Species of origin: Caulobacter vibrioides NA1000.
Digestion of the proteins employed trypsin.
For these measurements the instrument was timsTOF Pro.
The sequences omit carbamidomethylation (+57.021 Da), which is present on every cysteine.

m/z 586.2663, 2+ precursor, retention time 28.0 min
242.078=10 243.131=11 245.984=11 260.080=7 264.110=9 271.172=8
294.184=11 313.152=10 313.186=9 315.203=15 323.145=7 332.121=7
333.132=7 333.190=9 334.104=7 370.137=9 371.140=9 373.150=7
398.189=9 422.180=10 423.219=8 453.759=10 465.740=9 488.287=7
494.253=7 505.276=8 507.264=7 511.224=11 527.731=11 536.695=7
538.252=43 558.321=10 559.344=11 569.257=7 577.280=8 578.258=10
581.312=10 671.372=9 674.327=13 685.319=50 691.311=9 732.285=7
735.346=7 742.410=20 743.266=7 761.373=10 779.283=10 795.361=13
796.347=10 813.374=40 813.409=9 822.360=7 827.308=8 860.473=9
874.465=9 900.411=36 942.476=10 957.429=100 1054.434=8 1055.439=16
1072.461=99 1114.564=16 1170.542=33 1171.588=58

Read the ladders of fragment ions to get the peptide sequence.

The precursor ion (m/z 586.2663, charge 2+) has a neutral mass of 1170.518 Da.

The y series is read from the C-terminus and starts from water plus a proton (19.018):
y2 294.184: +275.166 = a gap that may be F + K (this step gives no order)
y3 423.219: +129.035 = E
y4 538.252: +115.033 = D
y5 685.319: +147.067 = F
y6 813.374: +128.055 = Q
y7 900.411: +87.037 = S
y8 957.429: +57.018 = G
y9 1072.461: +115.032 = D
Intact peptide (MH+) less the final y ion: 99.06 = V

These singly charged ions give only part of the sequence: VDGSQFDE(275.166 Da).

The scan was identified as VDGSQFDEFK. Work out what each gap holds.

FK weighs 275.163, for the gap of 275.166.
Total: 1170.519 Da calculated, 1170.518 Da from the precursor.

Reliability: confident
Annotated peaks:
294.184 y2
398.189 y6-18^2
423.219 y3
527.731 y9-18^2
538.252 y4
685.319 y5
732.285 b7-17
795.361 y6-18
796.347 y6-17
813.374 y6
900.411 y7
957.429 y8
1054.434 y9-18
1055.439 y9-17
1072.461 y9